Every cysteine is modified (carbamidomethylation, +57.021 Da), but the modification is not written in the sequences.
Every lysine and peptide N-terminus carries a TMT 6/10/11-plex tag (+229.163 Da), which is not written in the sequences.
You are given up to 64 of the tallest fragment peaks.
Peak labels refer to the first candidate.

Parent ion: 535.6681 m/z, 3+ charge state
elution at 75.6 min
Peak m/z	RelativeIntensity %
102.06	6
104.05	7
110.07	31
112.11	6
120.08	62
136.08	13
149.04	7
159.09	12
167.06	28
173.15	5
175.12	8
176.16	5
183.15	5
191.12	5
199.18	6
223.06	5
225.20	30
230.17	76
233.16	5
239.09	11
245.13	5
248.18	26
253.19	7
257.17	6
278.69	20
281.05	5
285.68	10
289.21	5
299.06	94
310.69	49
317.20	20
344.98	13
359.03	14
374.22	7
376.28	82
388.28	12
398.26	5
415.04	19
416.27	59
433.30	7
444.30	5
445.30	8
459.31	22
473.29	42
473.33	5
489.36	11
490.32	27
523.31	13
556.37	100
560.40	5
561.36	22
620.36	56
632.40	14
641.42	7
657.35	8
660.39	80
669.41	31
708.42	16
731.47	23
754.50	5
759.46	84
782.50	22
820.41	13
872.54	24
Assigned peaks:
imm M	104.05
imm F	120.08
tag ion	230.17
y3-CH4SO++	278.69
a1	289.21
y3++	310.69
b1	317.20
y1	376.28
a2	388.28
b2-H2O	398.26
b2	416.27
y2-CH4SO	459.31
y2	523.31
y3-CH4SO	556.37
y3	620.36
a4	632.40
b4	660.39
a5	731.47
b5	759.46
b6	872.54
Call: SVPFVIIPM[Oxidation]K
Match probability: 99%
Mods: oxidation on M9
Matched intensity: 57%
Order not shown by the fragments: P3-F4

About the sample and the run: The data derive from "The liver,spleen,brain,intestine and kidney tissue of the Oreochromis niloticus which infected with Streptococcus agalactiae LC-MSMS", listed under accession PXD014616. The analysed material came from Oreochromis niloticus niloticus. Digested with trypsin. Mass spectrometer Q Exactive, fragmentation HCD.